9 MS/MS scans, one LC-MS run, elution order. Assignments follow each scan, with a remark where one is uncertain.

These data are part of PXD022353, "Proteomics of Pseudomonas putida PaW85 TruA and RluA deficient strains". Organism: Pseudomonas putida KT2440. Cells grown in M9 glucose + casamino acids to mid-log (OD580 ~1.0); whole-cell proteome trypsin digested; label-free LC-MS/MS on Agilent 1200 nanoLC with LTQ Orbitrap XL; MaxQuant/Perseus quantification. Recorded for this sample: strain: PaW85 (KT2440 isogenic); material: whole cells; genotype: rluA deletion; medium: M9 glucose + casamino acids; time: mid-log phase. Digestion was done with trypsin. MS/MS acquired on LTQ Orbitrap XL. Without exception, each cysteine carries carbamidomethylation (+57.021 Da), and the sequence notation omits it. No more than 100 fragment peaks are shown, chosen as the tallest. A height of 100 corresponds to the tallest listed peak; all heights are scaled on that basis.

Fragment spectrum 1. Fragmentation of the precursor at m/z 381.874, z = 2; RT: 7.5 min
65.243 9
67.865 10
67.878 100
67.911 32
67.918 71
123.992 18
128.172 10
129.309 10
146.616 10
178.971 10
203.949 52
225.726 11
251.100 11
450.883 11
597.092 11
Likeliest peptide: none found
Precursor neutral mass: 761.733 Da

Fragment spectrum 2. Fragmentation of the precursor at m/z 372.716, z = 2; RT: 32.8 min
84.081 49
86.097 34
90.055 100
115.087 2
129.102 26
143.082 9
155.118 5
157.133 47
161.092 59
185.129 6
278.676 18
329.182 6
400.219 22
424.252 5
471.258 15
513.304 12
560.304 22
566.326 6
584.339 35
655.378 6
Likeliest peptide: ALKEAAAA
Estimated probability: 0.75
Precursor neutral mass: 743.417 Da
Explained peaks: 90.055 (y1), 161.092 (y2), 84.081 (immonium K-NH3), 157.133 (a2), 584.339 (b6), 86.097 (immonium L/I), 560.304 (y6), 400.219 (internal KEAA), 513.304 (b5), 143.082 (y2-H2O), 329.182 (internal KEA), 655.378 (b7), 185.129 (b2), 566.326 (b6-H2O), 424.252 (b4-H2O)

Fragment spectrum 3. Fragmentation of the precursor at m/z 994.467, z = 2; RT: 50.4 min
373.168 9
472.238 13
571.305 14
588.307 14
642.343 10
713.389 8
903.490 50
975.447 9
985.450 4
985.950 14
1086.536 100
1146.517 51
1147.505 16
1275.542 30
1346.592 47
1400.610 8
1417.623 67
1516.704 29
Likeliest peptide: DKEVVAAEGNGTNDEAVNR
Estimated probability: 0.90
Chemical formula: C79H130N26O34
Calculated monoisotopic mass: 1986.9243 Da
Share of listed intensity explained: 66%
Backbone bonds with an ion: 8 of 18
Precursor neutral mass: 1986.919 Da
Explained peaks: 1417.623 (y14), 1146.517 (y11), 1346.592 (y13), 1275.542 (y12), 1516.704 (y15), 588.307 (y5), 985.950 (parent-NH3++), 571.305 (b5), 472.238 (b4), 642.343 (b6), 975.447 (y9), 373.168 (b3), 1400.610 (b14), 713.389 (b7), 985.450 (parent-H2O++)

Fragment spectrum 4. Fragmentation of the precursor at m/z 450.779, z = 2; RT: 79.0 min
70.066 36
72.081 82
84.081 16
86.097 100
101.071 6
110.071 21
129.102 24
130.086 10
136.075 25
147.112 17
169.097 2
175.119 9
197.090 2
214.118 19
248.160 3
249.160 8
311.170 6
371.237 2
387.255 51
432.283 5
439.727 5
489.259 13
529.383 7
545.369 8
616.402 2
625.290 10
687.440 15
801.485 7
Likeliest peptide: VNAAIALTK
Estimated probability: 0.99
Chemical formula: C40H73N11O12
Calculated monoisotopic mass: 899.5440 Da
Share of listed intensity explained: 61%
Backbone bonds with an ion: 7 of 8
Precursor neutral mass: 899.543 Da
Explained peaks: 86.097 (immonium L/I), 72.081 (immonium V), 129.102 (y1-H2O), 214.118 (b2), 147.112 (y1), 84.081 (immonium K-NH3), 687.440 (y7), 130.086 (y1-NH3), 545.369 (y5), 801.485 (y8), 432.283 (y4), 248.160 (y2), 616.402 (y6), 197.090 (b2-NH3)

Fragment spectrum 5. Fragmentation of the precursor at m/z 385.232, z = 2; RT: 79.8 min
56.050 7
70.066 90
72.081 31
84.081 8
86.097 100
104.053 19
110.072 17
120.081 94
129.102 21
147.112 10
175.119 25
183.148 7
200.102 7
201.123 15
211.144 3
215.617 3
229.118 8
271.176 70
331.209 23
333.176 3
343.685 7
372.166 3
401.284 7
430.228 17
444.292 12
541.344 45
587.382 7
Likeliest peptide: IDPLVGR
Estimated probability: 0.65
Precursor neutral mass: 768.449 Da
Explained peaks: 86.097 (immonium L/I), 70.066 (immonium P), 271.176 (y5++), 541.344 (y5), 72.081 (immonium V), 175.119 (y1), 331.209 (y3), 201.123 (a2), 444.292 (y4), 229.118 (b2), 183.148 (internal PL-CO), 211.144 (internal PL)

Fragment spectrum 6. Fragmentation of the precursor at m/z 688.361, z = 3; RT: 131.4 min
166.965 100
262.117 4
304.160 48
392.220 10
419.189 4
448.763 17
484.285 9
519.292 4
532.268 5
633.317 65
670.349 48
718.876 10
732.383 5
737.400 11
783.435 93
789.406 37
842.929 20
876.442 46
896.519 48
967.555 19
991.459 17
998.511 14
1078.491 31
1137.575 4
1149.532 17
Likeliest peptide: EVLAAVVERESRCFIER
Estimated probability: 0.30
Precursor neutral mass: 2062.061 Da
Explained peaks: 304.160 (y2), 1078.491 (y8-H2O), 967.555 (b9), 484.285 (b5)

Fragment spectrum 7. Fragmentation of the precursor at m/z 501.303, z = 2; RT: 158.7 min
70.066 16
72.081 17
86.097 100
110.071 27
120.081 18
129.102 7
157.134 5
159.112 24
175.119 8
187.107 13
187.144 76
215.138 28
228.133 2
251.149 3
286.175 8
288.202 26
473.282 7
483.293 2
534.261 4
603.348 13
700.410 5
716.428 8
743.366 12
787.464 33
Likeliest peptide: TLALSIDLR
Estimated probability: 0.90
Chemical formula: C44H80N12O14
Calculated monoisotopic mass: 1000.5917 Da
Share of listed intensity explained: 65%
Backbone bonds with an ion: 5 of 8
Precursor neutral mass: 1000.591 Da
Explained peaks: 86.097 (immonium L/I), 187.144 (a2), 787.464 (y7), 215.138 (b2), 288.202 (y2), 603.348 (y5), 286.175 (b3), 716.428 (y6), 175.119 (y1)

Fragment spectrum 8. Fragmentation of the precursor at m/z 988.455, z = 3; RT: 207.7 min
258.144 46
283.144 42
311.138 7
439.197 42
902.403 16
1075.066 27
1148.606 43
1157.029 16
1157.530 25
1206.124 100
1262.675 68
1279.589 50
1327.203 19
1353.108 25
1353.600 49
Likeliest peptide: no peptide assigned
Precursor neutral mass: 2962.343 Da

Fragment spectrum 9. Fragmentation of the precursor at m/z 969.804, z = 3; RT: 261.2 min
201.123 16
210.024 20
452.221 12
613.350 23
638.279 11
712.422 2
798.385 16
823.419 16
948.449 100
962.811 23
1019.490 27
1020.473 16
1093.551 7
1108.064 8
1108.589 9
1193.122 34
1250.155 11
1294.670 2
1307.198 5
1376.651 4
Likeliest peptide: AVTDLLVSDLEEM[Oxidation]VGNWAPNVADNYR
Estimated probability: 0.90
Chemical formula: C126H195N33O44S
Calculated monoisotopic mass: 2906.3756 Da
Share of listed intensity explained: 54%
Backbone bonds with an ion: 7 of 25
Precursor neutral mass: 2906.390 Da
Explained peaks: 948.449 (y8), 1019.490 (y9), 613.350 (b6), 201.123 (internal VT), 452.221 (y3), 638.279 (y5), 1376.651 (y12), 712.422 (b7)